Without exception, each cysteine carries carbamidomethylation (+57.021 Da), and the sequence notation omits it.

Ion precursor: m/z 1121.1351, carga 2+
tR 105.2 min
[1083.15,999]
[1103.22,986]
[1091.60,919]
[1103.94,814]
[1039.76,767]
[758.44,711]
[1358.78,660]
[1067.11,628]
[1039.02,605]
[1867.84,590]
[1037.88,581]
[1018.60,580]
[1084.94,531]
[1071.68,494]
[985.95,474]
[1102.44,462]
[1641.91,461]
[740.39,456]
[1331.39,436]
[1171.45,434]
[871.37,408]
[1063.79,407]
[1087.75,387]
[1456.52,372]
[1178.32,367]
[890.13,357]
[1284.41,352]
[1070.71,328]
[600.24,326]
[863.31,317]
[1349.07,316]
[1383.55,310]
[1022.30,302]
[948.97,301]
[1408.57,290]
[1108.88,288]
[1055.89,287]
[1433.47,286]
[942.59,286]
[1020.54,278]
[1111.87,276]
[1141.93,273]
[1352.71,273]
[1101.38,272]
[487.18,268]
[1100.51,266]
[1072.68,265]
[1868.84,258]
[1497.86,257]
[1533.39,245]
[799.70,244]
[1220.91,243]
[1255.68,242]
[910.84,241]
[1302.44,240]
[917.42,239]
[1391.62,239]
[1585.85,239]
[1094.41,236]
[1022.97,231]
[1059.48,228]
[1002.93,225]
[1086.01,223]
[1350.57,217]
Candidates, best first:
1. SLLIVAEDLESEALGTLIINK [strong]
Mods: none | Calculated mass: 2240.2515 Da | Precursor error: +1.8 ppm | Order taken from the database: S1-S11, G15-T16, I19-K21
Ions assigned: {"487.18": "y4", "600.24": "y5", "758.44": "y7", "871.37": "y8", "942.59": "y9", "1071.68": "y10", "1072.68": "y10 M+1", "1111.87": "precursor-H2O²⁺", "1352.71": "b13-H2O", "1497.86": "y14-H2O", "1641.91": "b16", "1867.84": "b18", "1868.84": "b18 M+1"}

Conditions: Only two runs are present: one labelled as a control and one labelled 'PDSSalt', probably a salt treatment or a different sample type. Peptides were produced with trypsin as the protease. Fragmentation | CID. The fragment scans are low resolution (about ±0.5 m/z).